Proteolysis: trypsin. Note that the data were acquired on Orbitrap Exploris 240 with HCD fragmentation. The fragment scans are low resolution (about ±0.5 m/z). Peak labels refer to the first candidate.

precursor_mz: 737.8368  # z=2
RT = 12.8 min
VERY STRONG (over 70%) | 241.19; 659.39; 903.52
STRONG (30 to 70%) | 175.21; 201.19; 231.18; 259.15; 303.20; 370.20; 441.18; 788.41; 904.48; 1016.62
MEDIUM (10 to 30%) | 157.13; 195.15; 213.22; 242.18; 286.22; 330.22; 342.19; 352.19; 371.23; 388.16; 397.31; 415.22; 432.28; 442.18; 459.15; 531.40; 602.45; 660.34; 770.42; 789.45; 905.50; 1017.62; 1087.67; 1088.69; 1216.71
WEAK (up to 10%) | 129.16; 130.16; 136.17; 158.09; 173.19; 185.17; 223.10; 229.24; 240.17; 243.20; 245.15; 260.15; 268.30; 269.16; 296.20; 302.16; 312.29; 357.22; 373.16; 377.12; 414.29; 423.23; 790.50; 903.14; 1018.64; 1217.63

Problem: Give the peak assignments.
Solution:
* 175.21 = y1
* 303.20 = y2
* 432.28 = y3
* 531.40 = y4
* 602.45 = y5
* 659.39 = y6
* 330.22 = y6 2+
* 788.41 = y7
* 903.52 = y8
* 1016.62 = y9
* 1087.67 = y10
* 1216.71 = y11
* 259.15 = b2
* 388.16 = b3
* 459.15 = b4
* 157.13 = y1-H2O
* 286.22 = y2-NH3
* 414.29 = y3-H2O
* 415.22 = y3-NH3
* 770.42 = y7-H2O
* 241.19 = b2-H2O
* 370.20 = b3-H2O
* 441.18 = b4-H2O
* 231.18 = a2
* 371.23 = b3-H2O isotope
* 442.18 = b4-H2O isotope
* 660.34 = y6 isotope
* 789.45 = y7 isotope
* 904.48 = y8 isotope
* 1017.62 = y9 isotope
* 1088.69 = y10 isotope
* 1217.63 = y11 isotope

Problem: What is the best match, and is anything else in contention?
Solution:
1) EEEALDEGAVEQR | near certain

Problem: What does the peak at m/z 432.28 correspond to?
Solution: Ion: y3. m/z: 432.28. Corresponds to the last 3 residues (EQR), charge 1+.

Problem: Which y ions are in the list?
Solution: y1, y2, y3, y4, y5, y6, y7, y8, y9, y10 and y11.

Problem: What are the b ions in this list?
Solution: b2, b3 and b4.

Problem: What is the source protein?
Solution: Uncharacterized protein LOC409665 isoform X1 (LOC409665, A0A7M7MUX1), residues 615 to 627.